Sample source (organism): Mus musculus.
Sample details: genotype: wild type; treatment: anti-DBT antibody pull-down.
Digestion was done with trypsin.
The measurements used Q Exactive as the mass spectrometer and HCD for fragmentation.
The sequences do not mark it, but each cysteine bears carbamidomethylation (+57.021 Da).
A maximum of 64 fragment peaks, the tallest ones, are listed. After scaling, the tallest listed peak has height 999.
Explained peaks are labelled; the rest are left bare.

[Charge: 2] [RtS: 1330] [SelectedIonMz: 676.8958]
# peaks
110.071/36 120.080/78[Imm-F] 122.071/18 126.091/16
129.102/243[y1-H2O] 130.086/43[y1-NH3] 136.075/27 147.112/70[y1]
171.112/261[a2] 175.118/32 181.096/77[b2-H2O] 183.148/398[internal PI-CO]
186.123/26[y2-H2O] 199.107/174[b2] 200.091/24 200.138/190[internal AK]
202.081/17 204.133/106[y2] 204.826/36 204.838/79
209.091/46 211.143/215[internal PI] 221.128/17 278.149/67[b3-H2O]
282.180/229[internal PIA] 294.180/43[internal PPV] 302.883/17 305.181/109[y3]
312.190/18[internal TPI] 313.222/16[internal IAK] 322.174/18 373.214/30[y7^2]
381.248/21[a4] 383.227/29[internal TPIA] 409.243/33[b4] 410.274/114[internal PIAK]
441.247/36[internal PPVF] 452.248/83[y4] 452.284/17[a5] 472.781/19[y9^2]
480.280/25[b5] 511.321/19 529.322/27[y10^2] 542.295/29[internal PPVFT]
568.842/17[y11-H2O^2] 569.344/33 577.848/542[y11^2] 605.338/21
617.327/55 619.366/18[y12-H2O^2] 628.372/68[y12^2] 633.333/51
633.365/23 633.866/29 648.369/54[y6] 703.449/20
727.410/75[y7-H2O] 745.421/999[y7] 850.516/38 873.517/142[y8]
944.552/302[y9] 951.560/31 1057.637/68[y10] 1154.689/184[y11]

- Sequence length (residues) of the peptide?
  13 residues.

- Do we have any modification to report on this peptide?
  No, none.

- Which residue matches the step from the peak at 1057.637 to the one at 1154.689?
  The observed gap, 97.052, agrees with the residue mass of proline (P), 97.053.

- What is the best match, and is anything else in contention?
  PTPIAKPPVFTGK 99%

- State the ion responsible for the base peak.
  The signal at m/z 745.421 is annotated y7: the last 7 residues (PPVFTGK), charge 1+.

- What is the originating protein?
  Lipoamide acyltransferase component of branched-chain alpha-keto acid dehydrogenase complex, mitochondrial (Dbt, P53395), residues 238 to 250.

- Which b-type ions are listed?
  b2, b4 and b5.